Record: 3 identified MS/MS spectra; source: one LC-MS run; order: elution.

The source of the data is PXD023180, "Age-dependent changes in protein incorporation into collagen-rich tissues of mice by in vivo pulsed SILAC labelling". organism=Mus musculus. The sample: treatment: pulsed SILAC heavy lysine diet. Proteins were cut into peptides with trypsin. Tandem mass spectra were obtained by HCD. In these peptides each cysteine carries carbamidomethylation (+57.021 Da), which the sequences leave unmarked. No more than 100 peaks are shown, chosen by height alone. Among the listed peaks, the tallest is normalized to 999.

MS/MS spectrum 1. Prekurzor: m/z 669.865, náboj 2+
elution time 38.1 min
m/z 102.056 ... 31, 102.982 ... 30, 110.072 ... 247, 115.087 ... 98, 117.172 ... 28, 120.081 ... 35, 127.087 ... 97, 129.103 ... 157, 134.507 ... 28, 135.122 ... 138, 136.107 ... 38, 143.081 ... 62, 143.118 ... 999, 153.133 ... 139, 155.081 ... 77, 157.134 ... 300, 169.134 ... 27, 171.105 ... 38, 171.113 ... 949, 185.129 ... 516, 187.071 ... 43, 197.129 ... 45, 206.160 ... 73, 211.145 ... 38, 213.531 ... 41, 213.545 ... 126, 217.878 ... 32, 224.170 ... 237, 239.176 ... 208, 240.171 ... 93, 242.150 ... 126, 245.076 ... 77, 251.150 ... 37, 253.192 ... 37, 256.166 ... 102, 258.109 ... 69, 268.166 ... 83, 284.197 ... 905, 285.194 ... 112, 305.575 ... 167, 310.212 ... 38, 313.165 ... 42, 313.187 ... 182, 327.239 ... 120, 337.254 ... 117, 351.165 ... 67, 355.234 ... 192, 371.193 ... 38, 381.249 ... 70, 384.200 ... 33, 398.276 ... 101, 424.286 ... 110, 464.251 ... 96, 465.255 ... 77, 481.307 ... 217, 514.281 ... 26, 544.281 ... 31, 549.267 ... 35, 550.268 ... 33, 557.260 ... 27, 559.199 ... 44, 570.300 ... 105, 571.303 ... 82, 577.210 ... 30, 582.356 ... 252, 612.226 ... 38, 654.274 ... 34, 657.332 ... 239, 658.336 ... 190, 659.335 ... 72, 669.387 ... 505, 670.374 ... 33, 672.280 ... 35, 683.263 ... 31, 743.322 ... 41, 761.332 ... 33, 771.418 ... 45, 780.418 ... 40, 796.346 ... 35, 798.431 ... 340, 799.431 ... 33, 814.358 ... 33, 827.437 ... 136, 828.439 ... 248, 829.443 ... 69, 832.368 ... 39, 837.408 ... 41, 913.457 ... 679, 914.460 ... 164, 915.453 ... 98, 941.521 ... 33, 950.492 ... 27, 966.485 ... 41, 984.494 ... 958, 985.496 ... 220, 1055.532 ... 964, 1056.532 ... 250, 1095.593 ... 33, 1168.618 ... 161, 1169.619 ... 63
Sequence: GILAADESTGSIAK(+6.02), probability 99%
Cleavages seen: 11 of 13
Observed mass: 1337.715 Da
Order not fixed by the main ion series: G1-I2, E7-S8
Annotated peaks:
153.133,y1
224.170,y2
337.254,y3
424.286,y4
481.307,y5
582.356,y6
798.431,y8
913.457,y9
984.494,y10
1055.532,y11
1168.618,y12
171.113,b2
284.197,b3
355.234,b4
135.122,y1-H2O
136.107,y1-NH3
206.160,y2-H2O
780.418,y8-H2O
966.485,y10-H2O
143.118,a2
327.239,a4
115.087,internal-AA-CO
143.081,internal-AA
157.134,internal-LA-CO
185.129,internal-LA
187.071,internal-AD
245.076,internal-DE
256.166,internal-LAA
258.109,internal-AAD
371.193,internal-LAAD
102.056,imm(E)
799.431,y8 iso1
914.460,y9 iso1
985.496,y10 iso1
1056.532,y11 iso1
1169.619,y12 iso1

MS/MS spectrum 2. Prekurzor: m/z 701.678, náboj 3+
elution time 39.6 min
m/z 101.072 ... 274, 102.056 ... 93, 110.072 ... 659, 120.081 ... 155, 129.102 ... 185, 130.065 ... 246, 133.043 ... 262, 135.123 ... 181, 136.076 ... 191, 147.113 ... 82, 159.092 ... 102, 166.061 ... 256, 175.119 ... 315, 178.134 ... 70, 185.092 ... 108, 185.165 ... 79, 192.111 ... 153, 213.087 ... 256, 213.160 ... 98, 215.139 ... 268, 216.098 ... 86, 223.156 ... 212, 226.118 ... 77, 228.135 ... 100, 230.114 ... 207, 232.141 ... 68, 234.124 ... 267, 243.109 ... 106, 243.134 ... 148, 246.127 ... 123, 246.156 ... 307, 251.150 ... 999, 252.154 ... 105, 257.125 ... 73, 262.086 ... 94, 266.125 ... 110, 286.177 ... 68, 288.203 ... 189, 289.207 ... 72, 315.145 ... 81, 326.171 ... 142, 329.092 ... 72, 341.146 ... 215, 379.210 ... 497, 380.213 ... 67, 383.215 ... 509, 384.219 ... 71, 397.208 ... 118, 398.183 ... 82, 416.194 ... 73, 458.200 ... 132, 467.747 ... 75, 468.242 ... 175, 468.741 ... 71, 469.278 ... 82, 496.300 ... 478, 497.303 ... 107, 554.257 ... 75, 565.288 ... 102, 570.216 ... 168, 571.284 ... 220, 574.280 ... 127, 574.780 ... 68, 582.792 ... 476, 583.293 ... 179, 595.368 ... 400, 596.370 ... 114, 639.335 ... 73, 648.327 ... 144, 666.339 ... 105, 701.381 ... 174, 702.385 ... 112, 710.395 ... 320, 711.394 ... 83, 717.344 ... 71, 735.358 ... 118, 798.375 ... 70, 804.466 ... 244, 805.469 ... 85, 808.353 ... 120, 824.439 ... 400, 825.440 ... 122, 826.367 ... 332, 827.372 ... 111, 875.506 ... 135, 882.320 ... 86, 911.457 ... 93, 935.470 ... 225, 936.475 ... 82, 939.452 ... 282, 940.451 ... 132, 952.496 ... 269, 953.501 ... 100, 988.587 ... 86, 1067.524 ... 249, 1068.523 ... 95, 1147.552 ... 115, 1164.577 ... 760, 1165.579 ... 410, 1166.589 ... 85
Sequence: LHQWTCLPDQNDVIHAR, probability 99%
Cleavages seen: 15 of 16
Protein's organism: Mus musculus
Observed mass: 2102.012 Da
Order not fixed by the main ion series: L1-H2
Annotated peaks:
175.119,y1
246.156,y2
383.215,y3
192.111,y3++
496.300,y4
595.368,y5
710.395,y6
824.439,y7
952.496,y8
1067.524,y9
1164.577,y10
582.792,y10++
639.335,y11++
251.150,b2
379.210,b3
565.288,b4
666.339,b5
826.367,b6
939.452,b7
935.470,y8-NH3
467.747,y8-H2O++
468.242,y8-NH3++
1147.552,y10-NH3
574.280,y10-NH3++
648.327,b5-H2O
808.353,b6-H2O
223.156,a2
798.375,a6
911.457,a7
185.092,internal-PD-CO
185.165,internal-VI-CO
213.087,internal-PD
213.160,internal-VI
243.109,internal-QN
262.086,internal-TC
266.125,internal-HQ
315.145,internal-QW
326.171,internal-LPD
341.146,internal-PDQ
398.183,internal-QWT-H2O
416.194,internal-QWT
570.216,internal-PDQND
101.072,imm(Q)
110.072,imm(H)
133.043,imm(C(cam))
159.092,imm(W)
252.154,b2 iso1
380.213,b3 iso1
384.219,y3 iso1
468.741,y8-NH3++ iso1
497.303,y4 iso1
574.780,y10-NH3++ iso1
583.293,y10++ iso1
596.370,y5 iso1
711.394,y6 iso1
825.440,y7 iso1
827.372,b6 iso1
936.475,y8-NH3 iso1
940.451,b7 iso1
953.501,y8 iso1
1068.523,y9 iso1
1165.579,y10 iso1
1166.589,y10 iso2

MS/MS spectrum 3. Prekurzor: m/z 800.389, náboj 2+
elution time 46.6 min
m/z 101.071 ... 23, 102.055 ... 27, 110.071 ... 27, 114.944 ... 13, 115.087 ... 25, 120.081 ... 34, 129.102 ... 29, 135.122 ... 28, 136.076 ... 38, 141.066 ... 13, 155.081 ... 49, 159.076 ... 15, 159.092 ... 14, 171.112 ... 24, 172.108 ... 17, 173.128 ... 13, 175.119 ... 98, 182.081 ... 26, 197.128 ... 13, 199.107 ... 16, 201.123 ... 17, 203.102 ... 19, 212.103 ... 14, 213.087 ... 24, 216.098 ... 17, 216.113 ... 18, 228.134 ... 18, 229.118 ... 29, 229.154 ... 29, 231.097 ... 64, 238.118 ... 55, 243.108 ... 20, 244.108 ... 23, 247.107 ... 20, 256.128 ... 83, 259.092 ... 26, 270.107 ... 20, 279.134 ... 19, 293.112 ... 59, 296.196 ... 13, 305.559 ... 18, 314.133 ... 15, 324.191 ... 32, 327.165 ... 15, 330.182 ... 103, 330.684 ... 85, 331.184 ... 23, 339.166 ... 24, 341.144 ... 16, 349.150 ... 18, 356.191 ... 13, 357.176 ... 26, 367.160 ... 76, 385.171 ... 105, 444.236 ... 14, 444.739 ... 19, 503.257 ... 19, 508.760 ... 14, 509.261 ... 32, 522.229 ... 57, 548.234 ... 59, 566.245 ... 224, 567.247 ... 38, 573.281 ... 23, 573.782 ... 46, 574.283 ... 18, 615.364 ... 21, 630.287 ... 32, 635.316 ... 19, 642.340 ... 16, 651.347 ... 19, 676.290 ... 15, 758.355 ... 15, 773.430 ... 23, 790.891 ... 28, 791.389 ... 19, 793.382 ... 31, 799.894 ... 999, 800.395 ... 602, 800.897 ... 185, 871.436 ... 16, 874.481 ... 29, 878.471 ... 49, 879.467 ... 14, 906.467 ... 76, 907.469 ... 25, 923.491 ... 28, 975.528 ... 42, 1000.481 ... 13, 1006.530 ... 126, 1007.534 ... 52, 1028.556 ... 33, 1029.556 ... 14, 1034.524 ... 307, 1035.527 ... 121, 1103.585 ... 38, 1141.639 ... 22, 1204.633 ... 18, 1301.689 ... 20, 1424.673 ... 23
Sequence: SRYDITGLQPGTEY, probability 99%
Cleavages seen: 6 of 13
Protein's organism: Mus musculus
Observed mass: 1598.763 Da
Order not fixed by the main ion series: S1-D4, T6-G7, P10-E13
Annotated peaks:
182.081,y1
566.245,y5
522.229,b4
635.316,b5
793.382,b7
906.467,b8
1034.524,b9
293.112,y2-H2O
548.234,y5-H2O
676.290,y6-H2O
508.760,b9-H2O++
878.471,a8
1006.530,a9
238.118,internal-PGT-H2O
256.128,internal-PGT
385.171,internal-PGTE
101.071,imm(Q)
102.055,imm(E)
136.076,imm(Y)
567.247,y5 iso1
879.467,a8 iso1
907.469,b8 iso1
1007.534,a9 iso1
1035.527,b9 iso1